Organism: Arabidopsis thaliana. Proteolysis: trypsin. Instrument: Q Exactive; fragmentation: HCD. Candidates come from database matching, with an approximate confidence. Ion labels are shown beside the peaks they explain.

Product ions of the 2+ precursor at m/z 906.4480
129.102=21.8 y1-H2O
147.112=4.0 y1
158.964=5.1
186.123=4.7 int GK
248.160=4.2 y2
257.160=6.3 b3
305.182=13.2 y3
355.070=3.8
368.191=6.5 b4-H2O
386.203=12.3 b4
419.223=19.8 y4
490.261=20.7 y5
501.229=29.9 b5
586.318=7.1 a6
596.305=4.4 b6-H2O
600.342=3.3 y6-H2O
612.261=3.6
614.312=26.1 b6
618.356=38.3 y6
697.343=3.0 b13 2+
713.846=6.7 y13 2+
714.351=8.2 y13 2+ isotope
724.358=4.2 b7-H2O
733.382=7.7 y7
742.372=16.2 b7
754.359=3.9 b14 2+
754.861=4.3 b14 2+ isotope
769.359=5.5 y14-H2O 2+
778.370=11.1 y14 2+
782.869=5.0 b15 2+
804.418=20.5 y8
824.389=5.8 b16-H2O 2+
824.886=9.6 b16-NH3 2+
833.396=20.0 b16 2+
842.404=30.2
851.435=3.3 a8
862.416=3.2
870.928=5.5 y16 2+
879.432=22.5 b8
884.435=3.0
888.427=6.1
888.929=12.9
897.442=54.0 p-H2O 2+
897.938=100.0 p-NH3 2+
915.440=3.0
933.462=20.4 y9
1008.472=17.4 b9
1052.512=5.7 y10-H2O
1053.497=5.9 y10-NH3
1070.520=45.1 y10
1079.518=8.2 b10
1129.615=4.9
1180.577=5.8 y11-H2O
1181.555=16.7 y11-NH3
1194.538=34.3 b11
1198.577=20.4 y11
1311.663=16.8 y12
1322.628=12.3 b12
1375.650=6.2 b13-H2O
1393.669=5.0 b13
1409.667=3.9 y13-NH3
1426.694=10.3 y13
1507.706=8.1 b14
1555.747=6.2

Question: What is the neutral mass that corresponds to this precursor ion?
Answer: The calculation (m/z − 1.00728) × 2 returns 1810.881 Da.

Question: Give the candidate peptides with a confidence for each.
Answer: AGKEDIQHEADKANGTK
Estimated probability: 0.99